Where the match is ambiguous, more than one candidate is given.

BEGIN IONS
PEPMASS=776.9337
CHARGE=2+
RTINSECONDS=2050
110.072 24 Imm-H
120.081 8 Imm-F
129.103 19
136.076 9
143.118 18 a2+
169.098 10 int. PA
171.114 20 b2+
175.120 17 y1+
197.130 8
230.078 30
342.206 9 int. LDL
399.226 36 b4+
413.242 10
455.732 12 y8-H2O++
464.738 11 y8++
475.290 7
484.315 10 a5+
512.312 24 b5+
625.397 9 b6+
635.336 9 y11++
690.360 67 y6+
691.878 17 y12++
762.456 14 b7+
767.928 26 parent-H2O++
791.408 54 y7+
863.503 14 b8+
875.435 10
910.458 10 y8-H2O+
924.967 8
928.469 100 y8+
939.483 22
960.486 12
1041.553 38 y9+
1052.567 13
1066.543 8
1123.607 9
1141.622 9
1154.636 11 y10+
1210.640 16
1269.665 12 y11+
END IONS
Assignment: AVLDLLHTPAFAER - 99%
Calculated mass: 1551.8409 Da | Matched intensity: 75% | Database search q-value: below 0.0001 | Protein: Molybdopterin molybdenumtransferase (moeA, Q726W6)
Probably mixed in: DNISAITTFDGITGK, 2+, precursor 776.90. Ions: 230.078 [b2+], 475.290 [y5+], 939.483 [y9+], 1052.567 [y10+], 1123.607 [y11+], 1210.640 [y12+]

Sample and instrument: The study's record names Nitratidesulfovibrio vulgaris str. Hildenborough and Methanococcus maripaludis S2. Recorded for this sample: material: whole cells; medium: CCMA medium, anaerobic, 37 °C; time: stationary phase. The proteins underwent trypsin digestion. Acquisition details: instrument Orbitrap Exploris 480, fragmentation HCD.